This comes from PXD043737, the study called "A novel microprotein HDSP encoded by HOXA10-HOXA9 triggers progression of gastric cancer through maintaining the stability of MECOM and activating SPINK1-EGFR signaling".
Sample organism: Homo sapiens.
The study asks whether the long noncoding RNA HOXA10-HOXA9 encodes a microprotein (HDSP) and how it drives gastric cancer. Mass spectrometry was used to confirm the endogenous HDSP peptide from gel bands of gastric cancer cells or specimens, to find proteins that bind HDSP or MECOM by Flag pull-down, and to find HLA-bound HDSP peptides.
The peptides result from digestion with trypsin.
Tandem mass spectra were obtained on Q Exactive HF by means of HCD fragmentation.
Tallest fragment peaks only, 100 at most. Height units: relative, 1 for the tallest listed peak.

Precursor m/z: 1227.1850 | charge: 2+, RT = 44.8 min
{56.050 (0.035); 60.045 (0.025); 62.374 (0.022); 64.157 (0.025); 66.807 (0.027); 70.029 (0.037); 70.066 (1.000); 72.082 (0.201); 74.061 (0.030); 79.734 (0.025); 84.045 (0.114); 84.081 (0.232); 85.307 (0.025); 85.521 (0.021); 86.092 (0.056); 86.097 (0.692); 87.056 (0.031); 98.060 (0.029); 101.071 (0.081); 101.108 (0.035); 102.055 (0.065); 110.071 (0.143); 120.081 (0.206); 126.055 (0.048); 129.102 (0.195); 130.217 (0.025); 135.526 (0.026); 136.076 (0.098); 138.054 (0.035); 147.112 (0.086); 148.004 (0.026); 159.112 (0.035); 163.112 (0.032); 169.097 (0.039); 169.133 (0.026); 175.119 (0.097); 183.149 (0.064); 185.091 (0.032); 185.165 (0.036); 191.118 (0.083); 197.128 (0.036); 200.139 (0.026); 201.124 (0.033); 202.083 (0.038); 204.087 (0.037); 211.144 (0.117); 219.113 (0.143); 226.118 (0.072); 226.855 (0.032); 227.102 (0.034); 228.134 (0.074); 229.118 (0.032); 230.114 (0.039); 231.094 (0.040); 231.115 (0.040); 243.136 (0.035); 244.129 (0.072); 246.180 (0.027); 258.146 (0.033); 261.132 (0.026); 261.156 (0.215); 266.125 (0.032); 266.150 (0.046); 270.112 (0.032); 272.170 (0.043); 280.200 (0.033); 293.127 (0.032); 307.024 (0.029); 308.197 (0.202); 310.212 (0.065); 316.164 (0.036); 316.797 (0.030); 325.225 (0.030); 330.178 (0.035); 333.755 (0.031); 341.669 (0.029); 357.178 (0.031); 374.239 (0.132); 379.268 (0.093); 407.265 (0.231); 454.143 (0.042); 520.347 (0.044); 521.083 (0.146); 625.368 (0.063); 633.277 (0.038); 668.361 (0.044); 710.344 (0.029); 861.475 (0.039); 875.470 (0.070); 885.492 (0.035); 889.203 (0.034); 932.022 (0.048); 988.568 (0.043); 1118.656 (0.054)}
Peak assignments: 147.112 -> y1 +K, 261.156 -> y2 +N, 374.239 -> y3 +I, 219.113 -> b2 +FA, 316.164 -> b3 +P, 625.368 -> b6 +PLV, 129.102 -> y1-H2O, 244.129 -> y2-NH3, 668.361 -> b12-NH3²⁺, 191.118 -> a2, 169.097 -> internal AP, 183.149 -> internal PL-CO, 200.139 -> internal IN-CO, 201.124 -> internal SI, 211.144 -> internal PL, 228.134 -> internal IN, 258.146 -> internal KE, 266.150 -> internal APP, 308.197 -> internal PPL, 310.212 -> internal PLV, 407.265 -> internal PPLV, 520.347 -> internal PPLVI, 60.045 -> S immonium, 70.066 -> P immonium, 72.082 -> V immonium, 84.045 -> E-H2O immonium, 84.081 -> K-NH3 immonium, 86.097 -> L/I immonium, 87.056 -> N immonium, 101.108 -> K immonium, 102.055 -> E immonium, 120.081 -> F immonium
Ranking:
- FAPPLVIKEDELRESIEIINK	0.90
PTMs: none | Theoretical neutral mass: 2452.3577 Da | Precursor error: -0.9 ppm | Explained intensity: 64% | Backbone bonds with an ion: 6 of 20 | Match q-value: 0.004 | Protein's organism: Homo sapiens | Neutral mass: 2452.355 Da | Stretches of unproven order: F1-A2, P4-V6, I7-I18